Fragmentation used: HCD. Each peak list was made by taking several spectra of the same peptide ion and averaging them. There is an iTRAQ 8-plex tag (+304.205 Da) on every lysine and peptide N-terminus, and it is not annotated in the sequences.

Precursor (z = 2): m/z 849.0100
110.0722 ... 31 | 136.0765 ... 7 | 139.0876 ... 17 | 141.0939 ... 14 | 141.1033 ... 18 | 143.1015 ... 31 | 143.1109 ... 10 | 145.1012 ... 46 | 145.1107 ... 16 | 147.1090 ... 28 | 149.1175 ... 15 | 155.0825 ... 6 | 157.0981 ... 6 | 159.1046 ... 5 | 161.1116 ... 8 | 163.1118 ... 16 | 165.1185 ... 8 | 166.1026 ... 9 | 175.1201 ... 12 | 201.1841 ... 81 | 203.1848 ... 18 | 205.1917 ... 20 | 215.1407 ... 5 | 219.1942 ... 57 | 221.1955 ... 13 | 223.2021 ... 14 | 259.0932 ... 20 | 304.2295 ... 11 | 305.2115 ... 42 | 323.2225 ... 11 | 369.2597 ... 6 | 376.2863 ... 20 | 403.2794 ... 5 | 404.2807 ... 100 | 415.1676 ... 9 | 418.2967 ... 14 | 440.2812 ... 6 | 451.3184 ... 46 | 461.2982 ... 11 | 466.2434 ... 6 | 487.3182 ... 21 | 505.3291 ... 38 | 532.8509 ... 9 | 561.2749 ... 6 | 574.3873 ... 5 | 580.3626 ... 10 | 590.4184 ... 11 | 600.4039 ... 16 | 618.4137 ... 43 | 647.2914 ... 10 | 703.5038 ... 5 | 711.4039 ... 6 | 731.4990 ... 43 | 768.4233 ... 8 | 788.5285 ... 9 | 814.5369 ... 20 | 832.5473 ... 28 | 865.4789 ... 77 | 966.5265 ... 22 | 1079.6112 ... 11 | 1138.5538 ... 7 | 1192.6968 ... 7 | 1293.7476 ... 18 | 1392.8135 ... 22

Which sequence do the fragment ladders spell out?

The precursor has m/z 849.0100 and charge 2+, which gives a neutral mass of 1696.005 Da.

The y series is read from the C-terminus and starts from water plus a proton (19.018):
y1 451.3184: +432.3006 = K(+304.21)
y2 580.3626: +129.0442 = E
y3 711.4039: +131.0413 = M
y4 768.4233: +57.0194 = G
y5 865.4789: +97.0556 = P
y6 966.5265: +101.0476 = T
y7 1079.6112: +113.0847 = L/I
y8 1192.6968: +113.0856 = L/I
y9 1293.7476: +101.0508 = T
Interval from the last y ion to the full peptide (MH+): 403.27 = V with the terminal +304.21

b series from the N-terminal end, starting value H+ (1.007):
b1 404.2807: +403.2734 = V with the terminal +304.21
b2 505.3291: +101.0484 = T
b3 618.4137: +113.0846 = L/I
b4 731.4990: +113.0853 = L/I
b5 832.5473: +101.0483 = T

Sequence matched: VTLLTPGMEK (theoretical mass 1696.005 Da). These steps cannot tell L from I.

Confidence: firm, 99%
Identified fragments: 451.3184 (y1), 580.3626 (y2), 711.4039 (y3), 768.4233 (y4), 865.4789 (y5), 966.5265 (y6), 1079.6112 (y7), 1192.6968 (y8), 1293.7476 (y9), 404.2807 (b1), 505.3291 (b2), 618.4137 (b3), 731.4990 (b4), 832.5473 (b5), 487.3182 (b2-H2O), 600.4039 (b3-H2O), 814.5369 (b5-H2O), 376.2863 (a1), 590.4184 (a3), 703.5038 (a4), 155.0825 (int(PG)), 215.1407 (int(TL)), 415.1676 (int(PGME)), 305.2115 (cleaved tag)